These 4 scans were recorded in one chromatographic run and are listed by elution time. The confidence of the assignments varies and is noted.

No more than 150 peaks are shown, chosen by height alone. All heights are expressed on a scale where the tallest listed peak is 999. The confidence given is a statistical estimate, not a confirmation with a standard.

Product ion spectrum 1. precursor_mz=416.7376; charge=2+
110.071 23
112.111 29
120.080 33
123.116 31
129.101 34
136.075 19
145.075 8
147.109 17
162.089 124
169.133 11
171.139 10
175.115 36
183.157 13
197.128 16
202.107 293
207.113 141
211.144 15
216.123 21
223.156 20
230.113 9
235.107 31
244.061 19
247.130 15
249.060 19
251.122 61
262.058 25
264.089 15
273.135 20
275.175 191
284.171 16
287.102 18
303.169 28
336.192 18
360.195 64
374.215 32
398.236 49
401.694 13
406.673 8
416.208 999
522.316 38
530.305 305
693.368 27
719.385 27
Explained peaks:
ion	m/z
y1 +R	175.115
y3 +AQ	374.215
y6 +YGV	693.368
b2 +(+26)-IY	303.169
b3 +G	360.195
b5 +VA	530.305
a1	112.111
a2	275.175
immonium Y	136.075
Matches:
1. (+26)-IYGVAQR [85%]
Modified residues: an acetaldehyde adduct on the N-terminus
Error: +0.4 ppm

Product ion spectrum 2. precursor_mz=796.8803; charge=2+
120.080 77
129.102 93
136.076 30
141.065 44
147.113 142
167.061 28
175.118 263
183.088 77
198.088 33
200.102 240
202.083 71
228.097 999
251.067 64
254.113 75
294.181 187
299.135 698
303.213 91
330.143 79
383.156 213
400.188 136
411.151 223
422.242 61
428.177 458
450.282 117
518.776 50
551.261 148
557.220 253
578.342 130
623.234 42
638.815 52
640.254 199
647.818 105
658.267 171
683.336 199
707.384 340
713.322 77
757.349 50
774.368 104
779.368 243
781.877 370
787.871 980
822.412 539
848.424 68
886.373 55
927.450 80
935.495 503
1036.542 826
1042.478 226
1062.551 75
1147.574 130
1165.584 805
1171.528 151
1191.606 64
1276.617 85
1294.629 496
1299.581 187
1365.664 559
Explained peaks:
ion	m/z
y1 +R	175.118
y2 +K	303.213
y3 +F	450.282
y4 +Q	578.342
y5 +E	707.384
y6 +D	822.412
y7 +L	935.495
y8 +T	1036.542
y8²⁺	518.776
y9 +E	1165.584
y10 +E	1294.629
y10²⁺	647.818
y11 +A	1365.664
y11²⁺	683.336
b2 +(+26)-SN	228.097
b3 +A	299.135
b4 +E	428.177
b5 +E	557.220
b6 +T	658.267
b8 +LD	886.373
y9-H2O	1147.574
y10-H2O	1276.617
y10-H2O²⁺	638.815
b4-NH3	411.151
b6-H2O	640.254
a2	200.102
parent-H2O²⁺	787.871
immonium F	120.080
Matches:
1. (+26)-SNAEETLDEQFKR [85%]
Modified residues: an acetaldehyde adduct on the N-terminus
Error: -1.1 ppm

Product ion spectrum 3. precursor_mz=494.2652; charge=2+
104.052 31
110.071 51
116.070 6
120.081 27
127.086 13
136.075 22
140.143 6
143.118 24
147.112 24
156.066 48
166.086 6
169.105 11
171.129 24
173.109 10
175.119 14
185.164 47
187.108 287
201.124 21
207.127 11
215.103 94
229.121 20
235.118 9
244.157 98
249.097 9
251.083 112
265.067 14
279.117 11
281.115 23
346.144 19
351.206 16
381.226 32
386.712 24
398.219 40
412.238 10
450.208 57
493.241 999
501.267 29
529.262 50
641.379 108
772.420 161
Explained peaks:
ion	m/z
y1 +K	147.112
y3 +HP	381.226
y5 +FL	641.379
y6 +M	772.420
y6²⁺	386.712
b2 +DV	215.103
b3 +M	346.144
a2	187.108
int. HP	235.118
int. MF	279.117
int. FLH	398.219
int. MFLH	529.262
immonium M	104.052
immonium H	110.071
immonium F	120.081
Matches:
1. DVMFLHPK as its M+1 isotope [75%]

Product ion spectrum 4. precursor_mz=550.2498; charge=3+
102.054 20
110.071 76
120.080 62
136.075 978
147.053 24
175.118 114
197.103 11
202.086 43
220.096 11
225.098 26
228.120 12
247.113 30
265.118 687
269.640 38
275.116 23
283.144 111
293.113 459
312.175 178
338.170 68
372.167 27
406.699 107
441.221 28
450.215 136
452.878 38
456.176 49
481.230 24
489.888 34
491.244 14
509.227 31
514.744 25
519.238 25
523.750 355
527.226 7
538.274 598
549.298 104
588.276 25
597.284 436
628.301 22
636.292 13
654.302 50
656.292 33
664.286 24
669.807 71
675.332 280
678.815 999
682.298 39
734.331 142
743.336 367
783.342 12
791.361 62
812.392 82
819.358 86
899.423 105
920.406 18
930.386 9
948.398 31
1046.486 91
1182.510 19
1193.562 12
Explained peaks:
ion	m/z
y1 +R	175.118
y2 +H	312.175
y3 +E	441.221
y4 +P	538.274
y4²⁺	269.640
y5 +H	675.332
y5²⁺	338.170
y6 +H	812.392
y6²⁺	406.699
y7 +S	899.423
y7²⁺	450.215
y8 +F	1046.486
y8²⁺	523.750
y9 +F	1193.562
y9²⁺	597.284
y10²⁺ +Y	678.815
y10³⁺	452.878
y11²⁺ +E	743.336
b2 +YE	293.113
b3 +Y	456.176
y8-H2O²⁺	514.744
y9-H2O²⁺	588.276
y10-H2O²⁺	669.807
y11-H2O²⁺	734.331
a2	265.118
int. SH-CO	197.103
int. SH	225.098
int. FSH	372.167
int. FSHH	509.227
int. FFSH	519.238
immonium E	102.054
immonium H	110.071
immonium F	120.080
immonium Y	136.075
Matches:
1. YEYFFSHHPEHR [99%]
Modified residues: none
Error: +3.5 ppm

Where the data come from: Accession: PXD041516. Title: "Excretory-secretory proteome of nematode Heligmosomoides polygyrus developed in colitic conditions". Source organism: Heligmosomoides polygyrus bakeri. L4 larvae collected 6 days post infection, cultured in vitro by sex; excretory-secretory proteins trypsin digested; LC-MS/MS on LTQ Orbitrap Elite (HCD); Mascot search against NCBInr Nematoda. Conditions of this sample: material: excretory-secretory products; time: L4 stage (6 days post infection). Enzyme: trypsin. The data come from LTQ Orbitrap Elite.